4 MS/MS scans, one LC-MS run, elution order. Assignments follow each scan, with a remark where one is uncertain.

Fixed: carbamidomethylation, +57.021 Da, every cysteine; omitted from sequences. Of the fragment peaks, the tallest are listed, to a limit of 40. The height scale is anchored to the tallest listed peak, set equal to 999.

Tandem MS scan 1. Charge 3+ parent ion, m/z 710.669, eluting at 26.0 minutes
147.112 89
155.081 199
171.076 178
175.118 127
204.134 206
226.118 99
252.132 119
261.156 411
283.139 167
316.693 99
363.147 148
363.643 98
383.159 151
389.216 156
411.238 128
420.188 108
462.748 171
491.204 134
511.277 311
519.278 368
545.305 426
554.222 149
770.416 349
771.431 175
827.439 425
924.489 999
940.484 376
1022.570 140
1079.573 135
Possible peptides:
- GAPGPDGNNGAQGPP[Oxidation]GPQGVQGGK	15%
- GAPGP[Oxidation]DGNNGAQGPPGPQGVQGGK	10%
- GAP[Oxidation]GPDGNNGAQGPPGPQGVQGGK	10%
- GAPGPDGNNGAQGP[Oxidation]PGPQGVQGGK	5%
Annotated peaks under the best match: y6 at 545.305, y9 at 827.439, y3 at 261.156, y10 at 940.484, y11++ at 519.278, y8 at 770.416, y2 at 204.134, internal PG at 155.081, internal P[Oxidation]G at 171.076, b4 at 283.139, y4 at 389.216, internal PGP at 252.132, b3 at 226.118, y1 at 147.112

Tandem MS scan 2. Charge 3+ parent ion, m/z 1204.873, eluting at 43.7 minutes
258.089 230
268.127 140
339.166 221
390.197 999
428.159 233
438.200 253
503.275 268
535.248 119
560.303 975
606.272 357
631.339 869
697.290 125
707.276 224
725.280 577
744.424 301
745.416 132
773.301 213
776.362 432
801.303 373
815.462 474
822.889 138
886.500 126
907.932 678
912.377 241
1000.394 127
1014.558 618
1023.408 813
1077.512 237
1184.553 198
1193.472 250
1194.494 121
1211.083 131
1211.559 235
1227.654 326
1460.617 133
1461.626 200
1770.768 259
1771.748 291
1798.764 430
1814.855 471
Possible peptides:
- GSEGSP[Oxidation]GHP[Oxidation]GQP[Oxidation]GP[Oxidation]PGPP[Oxidation]GAP[Oxidation]GPCCGGVGAAAIAGIGGEK	15%
- GSEGSP[Oxidation]GHP[Oxidation]GQP[Oxidation]GPP[Oxidation]GP[Oxidation]PGAP[Oxidation]GPCCGGVGAAAIAGIGGEK	15%
Annotated peaks under the best match: y4 at 390.197, y6 at 560.303, y7 at 631.339, b11 at 1023.408, y20++ at 907.932, y12 at 1014.558, b8 at 725.280, y9 at 815.462, y20 at 1814.855, b20 at 1798.764, y15 at 1227.654, y8 at 744.424, y5 at 503.275, a20 at 1770.768, internal P[Oxidation]GP[Oxidation]PG at 438.200, b13 at 1193.472, internal P[Oxidation]GPC at 428.159, internal PC at 258.089, b8-H2O at 707.276, internal PP[Oxidation]GA at 339.166, b16 isotope at 1461.626, internal GP[Oxidation]P at 268.127, y18++ at 822.889, b16 at 1460.617, y10 at 886.500, a8 at 697.290, internal P[Oxidation]GP[Oxidation]PGP at 535.248

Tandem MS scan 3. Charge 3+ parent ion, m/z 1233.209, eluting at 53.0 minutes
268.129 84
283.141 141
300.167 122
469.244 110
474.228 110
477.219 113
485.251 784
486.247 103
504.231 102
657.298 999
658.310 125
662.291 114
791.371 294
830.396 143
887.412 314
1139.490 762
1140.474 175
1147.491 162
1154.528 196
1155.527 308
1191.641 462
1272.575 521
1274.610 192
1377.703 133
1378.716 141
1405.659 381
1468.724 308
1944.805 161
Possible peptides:
- GPQGHQGPAGPP[Oxidation]GPPGPPGPP[Oxidation]GVSGGGYDFGYDGDFYR	25%
- GPQGHQGPAGPP[Oxidation]GPPGPP[Oxidation]GPPGVSGGGYDFGYDGDFYR	5%
Annotated peaks under the best match: y5 at 657.298, y3 at 485.251, y9 at 1139.490, y25++ at 1272.575, b16 at 1405.659, b10 at 887.412, b18-H2O++ at 791.371, b13 at 1154.528, y18 at 1944.805, b9 at 830.396, b3 at 283.141, b7 at 662.291, b5 at 477.219, internal GPP[Oxidation] at 268.129

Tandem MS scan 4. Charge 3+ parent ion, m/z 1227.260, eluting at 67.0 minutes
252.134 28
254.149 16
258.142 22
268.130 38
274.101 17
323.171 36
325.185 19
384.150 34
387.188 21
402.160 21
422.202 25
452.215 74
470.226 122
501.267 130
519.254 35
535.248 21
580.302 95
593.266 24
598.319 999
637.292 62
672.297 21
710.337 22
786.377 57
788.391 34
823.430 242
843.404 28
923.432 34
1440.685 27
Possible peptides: unknown

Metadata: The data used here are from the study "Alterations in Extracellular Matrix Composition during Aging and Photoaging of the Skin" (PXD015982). Organism: Homo sapiens. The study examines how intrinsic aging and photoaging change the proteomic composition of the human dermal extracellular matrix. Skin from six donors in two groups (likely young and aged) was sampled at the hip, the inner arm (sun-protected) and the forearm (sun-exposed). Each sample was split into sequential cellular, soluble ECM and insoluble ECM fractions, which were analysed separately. Cryo-milled skin was extracted step-wise into a cellular fraction (NaCl/CHAPS), a soluble ECM fraction (chaotrope) and an insoluble ECM fraction (CNBr digest). Each fraction was digested by FASP with trypsin and analysed by nanoLC C18 120-min gradient on an LTQ Orbitrap Velos with top-20 CID. Sample conditions: material: skin, hip. Proteins were digested with trypsin. The measurements were made on LTQ Orbitrap Velos.